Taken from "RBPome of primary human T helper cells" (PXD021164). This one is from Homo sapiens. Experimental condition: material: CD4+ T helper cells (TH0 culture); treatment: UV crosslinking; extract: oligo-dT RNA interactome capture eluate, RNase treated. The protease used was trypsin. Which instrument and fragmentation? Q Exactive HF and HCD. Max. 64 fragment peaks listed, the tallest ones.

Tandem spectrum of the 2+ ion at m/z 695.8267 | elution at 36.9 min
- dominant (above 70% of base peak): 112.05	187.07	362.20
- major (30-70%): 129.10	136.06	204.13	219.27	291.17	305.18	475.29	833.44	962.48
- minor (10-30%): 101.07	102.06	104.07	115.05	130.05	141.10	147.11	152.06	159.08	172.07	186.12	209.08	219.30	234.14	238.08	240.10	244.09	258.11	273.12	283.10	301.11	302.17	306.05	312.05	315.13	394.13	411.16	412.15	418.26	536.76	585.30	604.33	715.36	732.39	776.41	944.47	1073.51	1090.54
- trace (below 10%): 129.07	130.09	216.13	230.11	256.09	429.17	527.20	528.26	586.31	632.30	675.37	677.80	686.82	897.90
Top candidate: GGGEQETQE(cam)LASK
Certainty: 65%
Competing matches: none
Measured neutral mass: 1389.639 Da
Peak identities: 101.07 immonium Q; 102.06 immonium E; 115.05 b2; 129.10 y1-H2O; 130.09 y1-NH3; 147.11 y1; 172.07 b3; 216.13 y2-H2O; 234.14 y2; 244.09 internal GGE; 273.12 a4; 283.10 b4-H2O; 301.11 b4; 305.18 y3; 315.13 internal GEQ; 411.16 b5-H2O; 412.15 b5-NH3; 418.26 y4; 429.17 b5; 536.76 y9-H2O++; 586.31 y5-H2O; 604.33 y5; 686.82 parent-H2O++; 715.36 y6-NH3; 732.39 y6; 833.44 y7; 944.47 y8-H2O; 962.48 y8; 1073.51 y9-NH3; 1090.54 y9